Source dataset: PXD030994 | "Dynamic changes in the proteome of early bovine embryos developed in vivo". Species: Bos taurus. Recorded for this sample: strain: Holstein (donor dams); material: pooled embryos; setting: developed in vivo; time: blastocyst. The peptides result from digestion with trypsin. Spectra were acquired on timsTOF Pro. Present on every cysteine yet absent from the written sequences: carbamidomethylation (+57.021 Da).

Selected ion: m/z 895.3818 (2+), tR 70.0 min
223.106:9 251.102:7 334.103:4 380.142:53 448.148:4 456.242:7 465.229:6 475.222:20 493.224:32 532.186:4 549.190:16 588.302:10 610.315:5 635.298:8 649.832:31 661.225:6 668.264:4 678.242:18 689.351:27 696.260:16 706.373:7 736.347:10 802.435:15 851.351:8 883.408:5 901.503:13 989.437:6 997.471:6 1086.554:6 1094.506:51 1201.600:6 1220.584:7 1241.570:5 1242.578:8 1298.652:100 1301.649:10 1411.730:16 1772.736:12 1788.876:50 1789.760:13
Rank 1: ADM(ox)NTFPNFTFEDPK (high)
Cleavages seen: 8 of 14; Protein: ATP synthase peripheral stalk subunit F6, mitochondrial (ATP5PF, P02721); Protein's organism: Bos taurus; Measured neutral mass: 1788.749 Da; Residues the ladder does not order: A1-M3, F11-K15
Labelled peaks:
334.103 b3
448.148 b4
549.190 b5
635.298 y5
668.264 a6
678.242 b6-H2O
696.260 b6
736.347 y6
851.351 y14-NH3 2+
883.408 y7
997.471 y8
1094.506 y9
1241.570 y10
1789.760 precursor